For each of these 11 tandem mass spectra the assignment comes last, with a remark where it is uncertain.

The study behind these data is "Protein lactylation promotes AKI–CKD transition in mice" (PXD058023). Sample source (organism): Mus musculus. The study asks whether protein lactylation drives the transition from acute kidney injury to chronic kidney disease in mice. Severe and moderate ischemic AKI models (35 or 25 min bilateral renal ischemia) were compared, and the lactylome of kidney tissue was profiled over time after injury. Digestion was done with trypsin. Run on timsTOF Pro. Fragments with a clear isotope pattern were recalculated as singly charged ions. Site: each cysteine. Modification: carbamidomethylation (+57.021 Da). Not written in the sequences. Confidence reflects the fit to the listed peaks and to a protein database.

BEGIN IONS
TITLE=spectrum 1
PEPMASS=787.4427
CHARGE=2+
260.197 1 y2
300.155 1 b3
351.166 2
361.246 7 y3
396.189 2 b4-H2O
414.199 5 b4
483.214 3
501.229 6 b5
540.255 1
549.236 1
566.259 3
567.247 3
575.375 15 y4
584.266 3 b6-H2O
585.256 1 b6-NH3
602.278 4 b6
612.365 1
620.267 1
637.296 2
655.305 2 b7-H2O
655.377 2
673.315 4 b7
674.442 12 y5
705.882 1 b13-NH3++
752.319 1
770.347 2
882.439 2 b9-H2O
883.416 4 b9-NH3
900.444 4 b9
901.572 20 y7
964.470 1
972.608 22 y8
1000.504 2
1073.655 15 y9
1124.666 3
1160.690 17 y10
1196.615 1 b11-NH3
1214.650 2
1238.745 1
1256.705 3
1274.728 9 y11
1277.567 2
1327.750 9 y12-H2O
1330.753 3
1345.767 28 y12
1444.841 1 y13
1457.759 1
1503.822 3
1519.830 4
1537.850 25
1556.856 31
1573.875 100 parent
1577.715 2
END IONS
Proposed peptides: {"EVANSTANLVK[hydroxyisobutyryl]TIK": "very likely"}

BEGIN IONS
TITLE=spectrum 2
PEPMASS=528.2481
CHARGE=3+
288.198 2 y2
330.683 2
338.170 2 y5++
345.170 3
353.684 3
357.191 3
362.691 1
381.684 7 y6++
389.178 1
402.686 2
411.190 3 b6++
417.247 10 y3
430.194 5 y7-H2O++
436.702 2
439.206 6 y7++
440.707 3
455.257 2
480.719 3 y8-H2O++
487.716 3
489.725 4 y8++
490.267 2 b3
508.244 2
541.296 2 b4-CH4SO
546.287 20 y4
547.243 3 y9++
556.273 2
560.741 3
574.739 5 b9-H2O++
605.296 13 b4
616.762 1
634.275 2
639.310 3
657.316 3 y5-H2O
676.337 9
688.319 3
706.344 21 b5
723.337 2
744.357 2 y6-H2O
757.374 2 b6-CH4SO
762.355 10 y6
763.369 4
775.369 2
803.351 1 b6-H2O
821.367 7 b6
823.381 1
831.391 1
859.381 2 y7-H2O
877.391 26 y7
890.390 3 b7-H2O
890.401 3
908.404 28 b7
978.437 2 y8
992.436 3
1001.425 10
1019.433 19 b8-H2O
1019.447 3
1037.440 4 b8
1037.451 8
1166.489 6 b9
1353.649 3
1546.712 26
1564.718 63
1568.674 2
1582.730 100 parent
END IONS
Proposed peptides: {"KM[Oxidation]K[hydroxyisobutyryl]DTDSEEEIR": "likely", "K[hydroxyisobutyryl]M[Oxidation]KDTDSEEEIR": "long shot"}

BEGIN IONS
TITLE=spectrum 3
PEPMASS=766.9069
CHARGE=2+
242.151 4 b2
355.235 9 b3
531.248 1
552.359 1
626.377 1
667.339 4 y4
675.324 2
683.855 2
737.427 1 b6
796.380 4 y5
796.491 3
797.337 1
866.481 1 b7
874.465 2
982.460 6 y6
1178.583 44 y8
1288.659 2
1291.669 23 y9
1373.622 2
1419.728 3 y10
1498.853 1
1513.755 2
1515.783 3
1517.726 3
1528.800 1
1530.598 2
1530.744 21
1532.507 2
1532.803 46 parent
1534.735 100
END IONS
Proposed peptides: {"LQLPVWEYK[hydroxyisobutyryl]DR": "very likely"}

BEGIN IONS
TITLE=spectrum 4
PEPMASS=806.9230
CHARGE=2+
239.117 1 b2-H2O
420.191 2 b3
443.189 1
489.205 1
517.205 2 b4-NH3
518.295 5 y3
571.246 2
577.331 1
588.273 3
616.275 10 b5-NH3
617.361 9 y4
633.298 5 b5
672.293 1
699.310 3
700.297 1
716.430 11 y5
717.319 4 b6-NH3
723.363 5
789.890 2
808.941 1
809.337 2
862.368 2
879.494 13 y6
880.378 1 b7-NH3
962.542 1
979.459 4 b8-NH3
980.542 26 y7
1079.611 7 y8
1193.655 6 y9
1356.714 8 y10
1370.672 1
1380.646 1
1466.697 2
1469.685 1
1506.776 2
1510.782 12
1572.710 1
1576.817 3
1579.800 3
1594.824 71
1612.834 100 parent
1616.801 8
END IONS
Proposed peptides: {"QQYNVTYVVK[hydroxyisobutyryl]ER": "very likely"}

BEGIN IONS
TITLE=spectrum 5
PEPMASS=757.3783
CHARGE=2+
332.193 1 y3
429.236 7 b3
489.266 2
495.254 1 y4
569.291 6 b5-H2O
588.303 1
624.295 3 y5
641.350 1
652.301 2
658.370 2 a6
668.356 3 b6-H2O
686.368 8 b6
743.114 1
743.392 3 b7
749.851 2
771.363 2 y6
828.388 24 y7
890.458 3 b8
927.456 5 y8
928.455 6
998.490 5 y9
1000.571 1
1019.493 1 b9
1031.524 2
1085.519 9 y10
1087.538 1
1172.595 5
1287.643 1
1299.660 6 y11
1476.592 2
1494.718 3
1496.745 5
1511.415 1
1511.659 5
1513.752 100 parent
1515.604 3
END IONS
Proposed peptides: {"VDK[hydroxyisobutyryl]SAVGFEYQGK": "very likely"}

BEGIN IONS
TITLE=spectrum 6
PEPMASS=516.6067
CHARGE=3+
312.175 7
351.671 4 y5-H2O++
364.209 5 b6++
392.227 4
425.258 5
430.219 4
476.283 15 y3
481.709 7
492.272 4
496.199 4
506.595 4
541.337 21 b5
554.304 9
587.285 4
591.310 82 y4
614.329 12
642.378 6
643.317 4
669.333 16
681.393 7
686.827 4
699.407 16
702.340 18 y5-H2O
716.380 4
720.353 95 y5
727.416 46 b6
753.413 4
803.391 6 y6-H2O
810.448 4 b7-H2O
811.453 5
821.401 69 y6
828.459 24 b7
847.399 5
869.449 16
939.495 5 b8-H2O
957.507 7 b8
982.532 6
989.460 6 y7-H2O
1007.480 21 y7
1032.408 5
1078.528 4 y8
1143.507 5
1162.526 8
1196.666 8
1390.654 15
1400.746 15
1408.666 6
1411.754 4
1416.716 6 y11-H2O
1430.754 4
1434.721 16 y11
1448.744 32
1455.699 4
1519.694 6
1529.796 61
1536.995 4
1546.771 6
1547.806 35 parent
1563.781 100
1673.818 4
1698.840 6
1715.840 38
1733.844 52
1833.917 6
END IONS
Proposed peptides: {"IKDIAWTEDSK[hydroxyisobutyryl]R": "very likely"}

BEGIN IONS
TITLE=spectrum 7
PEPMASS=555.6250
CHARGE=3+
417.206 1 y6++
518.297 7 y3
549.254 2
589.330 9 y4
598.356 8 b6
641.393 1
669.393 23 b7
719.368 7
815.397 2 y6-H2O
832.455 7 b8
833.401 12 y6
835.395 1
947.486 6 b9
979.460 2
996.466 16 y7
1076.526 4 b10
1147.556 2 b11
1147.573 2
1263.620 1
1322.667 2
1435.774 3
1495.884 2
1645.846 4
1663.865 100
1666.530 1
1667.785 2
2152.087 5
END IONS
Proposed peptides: {"KVVGDVAYDEAK[hydroxyisobutyryl]ER": "toss-up"}

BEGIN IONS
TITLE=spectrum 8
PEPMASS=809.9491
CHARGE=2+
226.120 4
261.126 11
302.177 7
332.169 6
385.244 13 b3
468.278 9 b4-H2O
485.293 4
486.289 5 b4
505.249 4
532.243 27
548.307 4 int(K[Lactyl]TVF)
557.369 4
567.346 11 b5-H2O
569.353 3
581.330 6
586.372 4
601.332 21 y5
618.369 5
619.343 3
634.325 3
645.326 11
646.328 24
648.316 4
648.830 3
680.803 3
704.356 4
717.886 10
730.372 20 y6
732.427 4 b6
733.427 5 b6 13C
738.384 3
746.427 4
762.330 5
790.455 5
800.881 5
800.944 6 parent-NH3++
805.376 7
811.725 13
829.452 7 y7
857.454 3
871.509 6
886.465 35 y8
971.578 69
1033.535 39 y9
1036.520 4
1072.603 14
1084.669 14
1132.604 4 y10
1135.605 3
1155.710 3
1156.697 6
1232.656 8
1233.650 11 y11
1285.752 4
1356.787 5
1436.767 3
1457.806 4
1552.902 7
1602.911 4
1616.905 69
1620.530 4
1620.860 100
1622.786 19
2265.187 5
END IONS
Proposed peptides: {"ALK[Lactyl]TVFGVEPDLTR with an M+1 precursor": "very likely"}

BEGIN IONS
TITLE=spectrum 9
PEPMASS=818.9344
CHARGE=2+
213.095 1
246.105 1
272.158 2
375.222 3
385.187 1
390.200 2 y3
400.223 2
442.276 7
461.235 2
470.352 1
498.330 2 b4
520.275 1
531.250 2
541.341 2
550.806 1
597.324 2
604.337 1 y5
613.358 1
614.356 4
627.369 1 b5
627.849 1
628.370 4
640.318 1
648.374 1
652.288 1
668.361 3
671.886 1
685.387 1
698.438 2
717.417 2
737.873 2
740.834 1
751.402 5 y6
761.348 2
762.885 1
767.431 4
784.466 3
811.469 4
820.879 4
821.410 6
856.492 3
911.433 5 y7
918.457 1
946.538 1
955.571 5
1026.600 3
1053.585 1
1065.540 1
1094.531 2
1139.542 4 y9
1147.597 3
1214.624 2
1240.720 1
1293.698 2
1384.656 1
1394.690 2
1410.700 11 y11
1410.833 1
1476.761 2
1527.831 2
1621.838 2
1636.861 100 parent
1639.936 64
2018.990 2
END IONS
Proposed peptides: {"LIGK[hydroxyisobutyryl]EVCFTIENK": "toss-up"}

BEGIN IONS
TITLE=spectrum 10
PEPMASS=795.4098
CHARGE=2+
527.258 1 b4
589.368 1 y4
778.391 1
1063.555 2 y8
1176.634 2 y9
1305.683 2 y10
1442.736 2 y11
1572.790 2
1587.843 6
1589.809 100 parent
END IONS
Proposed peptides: {"FHEICSNLVK[hydroxyisobutyryl]TR": "long shot"}

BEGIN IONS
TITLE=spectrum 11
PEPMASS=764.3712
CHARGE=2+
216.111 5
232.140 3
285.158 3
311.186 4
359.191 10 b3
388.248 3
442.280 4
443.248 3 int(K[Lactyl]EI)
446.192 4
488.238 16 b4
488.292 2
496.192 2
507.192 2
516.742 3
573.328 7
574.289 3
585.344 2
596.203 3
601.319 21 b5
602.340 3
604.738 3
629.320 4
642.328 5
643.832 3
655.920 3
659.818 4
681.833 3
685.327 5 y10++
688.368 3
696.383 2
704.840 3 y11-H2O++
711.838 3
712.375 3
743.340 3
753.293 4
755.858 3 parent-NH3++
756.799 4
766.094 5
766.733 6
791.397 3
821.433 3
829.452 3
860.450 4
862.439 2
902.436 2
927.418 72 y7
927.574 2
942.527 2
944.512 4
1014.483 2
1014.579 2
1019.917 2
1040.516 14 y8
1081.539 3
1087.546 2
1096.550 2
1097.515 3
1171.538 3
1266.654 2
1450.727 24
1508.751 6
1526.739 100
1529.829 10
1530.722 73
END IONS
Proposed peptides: {"TGK[Lactyl]EIPYTFEDR": "toss-up"}